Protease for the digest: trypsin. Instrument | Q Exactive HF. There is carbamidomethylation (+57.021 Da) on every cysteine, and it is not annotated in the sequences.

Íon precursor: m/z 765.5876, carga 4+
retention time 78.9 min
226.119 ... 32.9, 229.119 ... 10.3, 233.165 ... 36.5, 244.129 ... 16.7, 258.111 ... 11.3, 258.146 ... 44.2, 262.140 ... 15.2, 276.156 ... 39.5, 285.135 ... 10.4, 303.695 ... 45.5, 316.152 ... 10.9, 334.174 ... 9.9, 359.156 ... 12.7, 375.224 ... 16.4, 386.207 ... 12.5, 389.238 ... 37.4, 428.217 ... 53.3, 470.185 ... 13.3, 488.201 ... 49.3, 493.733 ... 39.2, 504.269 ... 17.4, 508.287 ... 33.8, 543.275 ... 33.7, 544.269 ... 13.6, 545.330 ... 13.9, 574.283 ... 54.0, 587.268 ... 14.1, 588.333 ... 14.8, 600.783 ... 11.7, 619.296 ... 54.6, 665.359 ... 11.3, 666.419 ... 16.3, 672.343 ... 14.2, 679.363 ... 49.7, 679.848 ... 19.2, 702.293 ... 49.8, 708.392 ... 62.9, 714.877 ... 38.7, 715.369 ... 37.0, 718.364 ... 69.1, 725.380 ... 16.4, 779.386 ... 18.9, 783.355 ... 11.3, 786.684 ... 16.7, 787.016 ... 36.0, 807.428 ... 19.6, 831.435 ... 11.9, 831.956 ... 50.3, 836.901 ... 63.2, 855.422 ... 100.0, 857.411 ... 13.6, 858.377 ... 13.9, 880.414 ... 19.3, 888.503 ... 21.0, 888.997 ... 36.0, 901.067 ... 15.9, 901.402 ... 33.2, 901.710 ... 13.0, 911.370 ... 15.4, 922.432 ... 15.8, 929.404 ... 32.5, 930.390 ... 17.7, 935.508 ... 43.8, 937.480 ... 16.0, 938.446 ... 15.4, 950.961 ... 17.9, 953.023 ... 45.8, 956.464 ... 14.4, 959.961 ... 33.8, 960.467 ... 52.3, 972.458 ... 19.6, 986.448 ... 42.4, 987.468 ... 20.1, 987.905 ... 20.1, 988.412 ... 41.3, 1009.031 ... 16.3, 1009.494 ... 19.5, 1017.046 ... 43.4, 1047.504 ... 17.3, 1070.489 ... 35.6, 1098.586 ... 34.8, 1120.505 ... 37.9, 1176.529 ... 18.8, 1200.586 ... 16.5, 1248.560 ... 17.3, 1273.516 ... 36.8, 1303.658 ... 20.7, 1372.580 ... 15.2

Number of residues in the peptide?
It has 26 residues.

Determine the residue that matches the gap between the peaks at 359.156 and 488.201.
Spacing 129.045 -> glutamate (E), residue mass 129.043.

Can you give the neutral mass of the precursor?
Neutral mass = 4 × (m/z − 1.00728) = 3058.321 Da.

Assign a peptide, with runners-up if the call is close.
DDKEVDLRDLDEGEDDDVMHVDDLEK
Match confidence: 0.99

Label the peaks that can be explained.
855.422 y7
718.364 y6
619.296 y5
428.217 y7^2+
702.293 b6
488.201 b4
258.146 y2-H2O
986.448 y8
988.412 b17^2+ isotope
276.156 y2
493.733 y8^2+
389.238 y3
787.016 y20^3+ isotope
543.275 y9^2+
901.402 y23^3+ isotope
987.905 b17^2+
930.390 b16^2+
504.269 y4
786.684 y20^3+
901.067 y23^3+
587.268 b5
470.185 b4-H2O
359.156 b3
600.783 y10^2+
285.135 b5-H2O^2+

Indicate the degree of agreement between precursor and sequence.
m/z calculated: 765.5872. Resulting error: +0.5 ppm.